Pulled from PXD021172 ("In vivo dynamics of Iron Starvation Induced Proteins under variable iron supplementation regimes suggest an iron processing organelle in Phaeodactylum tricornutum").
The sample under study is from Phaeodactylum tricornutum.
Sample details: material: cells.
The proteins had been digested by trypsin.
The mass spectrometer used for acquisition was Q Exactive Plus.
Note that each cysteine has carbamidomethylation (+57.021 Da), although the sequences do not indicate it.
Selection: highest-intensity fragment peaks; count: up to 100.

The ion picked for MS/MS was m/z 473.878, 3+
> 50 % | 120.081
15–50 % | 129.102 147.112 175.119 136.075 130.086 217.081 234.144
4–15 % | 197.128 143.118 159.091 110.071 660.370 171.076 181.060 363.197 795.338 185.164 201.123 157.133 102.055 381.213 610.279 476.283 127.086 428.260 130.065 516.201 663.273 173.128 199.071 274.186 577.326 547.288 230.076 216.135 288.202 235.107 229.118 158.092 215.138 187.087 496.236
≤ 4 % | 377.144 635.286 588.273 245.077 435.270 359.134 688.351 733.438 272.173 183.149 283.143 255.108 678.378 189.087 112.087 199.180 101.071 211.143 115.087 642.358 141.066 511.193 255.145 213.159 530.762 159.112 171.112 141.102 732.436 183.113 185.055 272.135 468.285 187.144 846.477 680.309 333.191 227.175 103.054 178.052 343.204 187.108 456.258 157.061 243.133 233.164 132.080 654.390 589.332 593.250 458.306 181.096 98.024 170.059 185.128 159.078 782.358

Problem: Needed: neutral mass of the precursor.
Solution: 1418.612 Da, i.e. (m/z − 1.00728) × 3.

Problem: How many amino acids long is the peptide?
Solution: Peptide length = 11 residues.

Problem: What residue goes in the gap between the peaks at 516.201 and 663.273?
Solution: A residue mass of 147.068, that of phenylalanine (F), matches the observed gap of 147.072.

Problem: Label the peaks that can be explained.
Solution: 102.055 = immonium E | 112.087 = immonium R-NH3 | 120.081 = immonium F | 129.102 = y1-H2O | 130.086 = y1-NH3 | 147.112 = y1 | 216.135 = y2-H2O | 217.081 = a2 | 234.144 = y2 | 245.077 = b2 | 363.197 = y3-H2O | 377.144 = int. FND | 381.213 = y3 | 496.236 = y4 | 516.201 = b4 | 530.762 = y8++ | 588.273 = y9++ | 593.250 = y5-NH3 | 610.279 = y5 | 663.273 = b5

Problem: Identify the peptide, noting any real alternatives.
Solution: DEDRFFNDFSK (99%)

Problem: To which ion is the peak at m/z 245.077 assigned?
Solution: The ion observed at m/z 245.077 is b2. It represents the first 2 residues (DE), charge 1+.

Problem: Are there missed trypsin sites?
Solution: 1, after R4.

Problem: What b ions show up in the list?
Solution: b2, b4 and b5.

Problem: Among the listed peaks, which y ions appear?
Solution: y1, y2, y3, y4, y5, y8 and y9.